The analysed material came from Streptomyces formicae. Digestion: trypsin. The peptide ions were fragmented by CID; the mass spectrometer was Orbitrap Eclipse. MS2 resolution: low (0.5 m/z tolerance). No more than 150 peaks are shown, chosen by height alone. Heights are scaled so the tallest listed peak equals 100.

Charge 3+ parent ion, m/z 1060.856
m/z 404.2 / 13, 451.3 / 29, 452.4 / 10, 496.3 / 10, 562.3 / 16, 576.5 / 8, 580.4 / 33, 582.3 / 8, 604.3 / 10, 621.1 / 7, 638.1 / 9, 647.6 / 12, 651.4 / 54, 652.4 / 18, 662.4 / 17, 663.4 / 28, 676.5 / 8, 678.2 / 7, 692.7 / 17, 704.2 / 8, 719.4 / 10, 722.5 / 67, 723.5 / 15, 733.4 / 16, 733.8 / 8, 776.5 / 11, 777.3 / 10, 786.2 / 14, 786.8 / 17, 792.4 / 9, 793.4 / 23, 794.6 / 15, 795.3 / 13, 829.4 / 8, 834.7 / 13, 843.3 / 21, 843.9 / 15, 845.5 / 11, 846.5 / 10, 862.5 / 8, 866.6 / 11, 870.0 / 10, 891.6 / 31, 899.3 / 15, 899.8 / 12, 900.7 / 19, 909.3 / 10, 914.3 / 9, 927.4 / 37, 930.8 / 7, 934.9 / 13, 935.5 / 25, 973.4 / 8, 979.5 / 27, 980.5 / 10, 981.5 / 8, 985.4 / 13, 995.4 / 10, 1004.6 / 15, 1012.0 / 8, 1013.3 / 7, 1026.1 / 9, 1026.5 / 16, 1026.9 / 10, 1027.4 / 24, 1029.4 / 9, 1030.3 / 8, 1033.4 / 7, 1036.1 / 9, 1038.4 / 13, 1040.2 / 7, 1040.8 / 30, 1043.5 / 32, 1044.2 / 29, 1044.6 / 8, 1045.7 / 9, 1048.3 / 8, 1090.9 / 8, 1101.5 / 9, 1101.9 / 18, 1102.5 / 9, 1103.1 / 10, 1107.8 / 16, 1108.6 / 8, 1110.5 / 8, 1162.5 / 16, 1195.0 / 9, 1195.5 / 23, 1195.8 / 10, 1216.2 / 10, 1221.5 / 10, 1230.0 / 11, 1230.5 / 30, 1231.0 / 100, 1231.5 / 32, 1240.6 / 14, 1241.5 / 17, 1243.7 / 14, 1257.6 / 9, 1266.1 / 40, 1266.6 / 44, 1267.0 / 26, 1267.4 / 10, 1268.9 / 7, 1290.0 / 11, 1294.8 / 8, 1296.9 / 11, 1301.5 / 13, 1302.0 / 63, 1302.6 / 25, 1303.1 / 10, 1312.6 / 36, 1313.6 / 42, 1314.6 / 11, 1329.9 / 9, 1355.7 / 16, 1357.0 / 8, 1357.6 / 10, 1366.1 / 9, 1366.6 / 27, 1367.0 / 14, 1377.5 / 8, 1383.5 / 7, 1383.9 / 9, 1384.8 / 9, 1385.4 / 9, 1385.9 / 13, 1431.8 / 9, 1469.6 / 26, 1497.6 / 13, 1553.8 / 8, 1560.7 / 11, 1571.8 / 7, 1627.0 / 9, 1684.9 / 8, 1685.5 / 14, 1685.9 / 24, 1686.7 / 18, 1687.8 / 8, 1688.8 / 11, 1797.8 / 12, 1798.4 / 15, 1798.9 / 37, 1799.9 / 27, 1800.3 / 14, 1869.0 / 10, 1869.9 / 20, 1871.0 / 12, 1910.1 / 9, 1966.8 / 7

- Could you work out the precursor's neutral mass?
  By the relation M = (m/z − 1.00728) × 3, M is 3179.546 Da.

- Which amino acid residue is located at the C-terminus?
  It is lysine (K).

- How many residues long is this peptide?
  Residues: 24.

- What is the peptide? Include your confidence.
  * (tmtpro)-VLSDDGYGEDSEIIAGM(ox)EWAAAEK(tmtpro), 99%

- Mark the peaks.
  404.2,b1
451.3,y1
452.4,y1 isotope
580.4,y2
651.4,y3
652.4,y3 isotope
719.4,b4
722.5,y4
723.5,y4 isotope
776.5,y5-NH3
793.4,y5
794.6,y5 isotope
870.0,y13(2+)
891.6,b6
934.9,b15(2+)
979.5,y6
980.5,y6 isotope
1101.5,b18(2+)
1230.5,b20(2+)
1231.5,y20(2+)
1240.6,b9
1266.1,b21(2+)
1312.6,y9
1355.7,b10
1571.8,b12
1684.9,b13
1797.8,b14
1869.0,b15

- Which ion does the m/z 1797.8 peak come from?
  m/z 1797.8 = b14; the first 14 residues (VLSDDGYGEDSEII), charge 1+.

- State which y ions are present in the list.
  y1, y2, y3, y4, y5, y6, y9, y13 and y20.